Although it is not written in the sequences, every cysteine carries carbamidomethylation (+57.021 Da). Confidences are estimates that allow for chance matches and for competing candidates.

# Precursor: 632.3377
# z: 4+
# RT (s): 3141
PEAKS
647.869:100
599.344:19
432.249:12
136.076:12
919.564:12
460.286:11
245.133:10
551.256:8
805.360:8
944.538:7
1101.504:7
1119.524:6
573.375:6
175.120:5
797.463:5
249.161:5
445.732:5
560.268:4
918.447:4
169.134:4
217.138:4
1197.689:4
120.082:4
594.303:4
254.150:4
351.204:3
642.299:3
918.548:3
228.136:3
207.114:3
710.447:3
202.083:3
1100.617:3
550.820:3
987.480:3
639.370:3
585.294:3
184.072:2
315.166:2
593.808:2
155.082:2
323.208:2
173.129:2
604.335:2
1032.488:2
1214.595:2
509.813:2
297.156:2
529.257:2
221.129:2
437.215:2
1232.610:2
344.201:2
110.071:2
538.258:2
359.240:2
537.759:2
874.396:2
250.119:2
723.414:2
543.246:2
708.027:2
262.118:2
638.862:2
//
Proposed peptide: YLNHNYLNSLPPGVFSHLTALR
Confidence in the match: 99%
Formula: C117H176N32O31
Calculated mass: 2525.3179 Da
Precursor mass error: +1.5 ppm
Intensity explained: 75%
Bond coverage: 14 of 21
From protein: Toll-like receptor 5 (TLR5, O60602)
Protein positions: 508-529
Measured neutral mass: 2525.322 Da
Residues the ladder does not order: Y1-N5, G13-V14, S16-H17, A20-L21
Assigned peaks: {"immonium H": 110.071, "immonium F": 120.082, "immonium Y": 136.076, "internal PG": 155.082, "y1": 175.120, "internal NS-H2O": 184.072, "internal NS": 202.083, "internal LN": 228.136, "a2": 249.161, "internal PGV": 254.150, "internal LNS-H2O": 297.156, "internal LNS": 315.166, "internal PPGV": 351.204, "y3": 359.240, "y12+++": 432.249, "y4": 460.286, "y10++": 550.820, "b9-H2O++": 551.256, "b9++": 560.268, "y5": 573.375, "y11++": 599.344, "y12-H2O++": 638.862, "b5": 642.299, "y12++": 647.869, "y7": 797.463, "b6": 805.360, "b7": 918.447, "y8": 944.538, "b8": 1032.488, "y10": 1100.617, "b9-H2O": 1101.504, "b9": 1119.524, "y11": 1197.689, "b10-H2O": 1214.595, "b10": 1232.610}

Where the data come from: Source organism: Homo sapiens. Note that fragmentation was by HCD.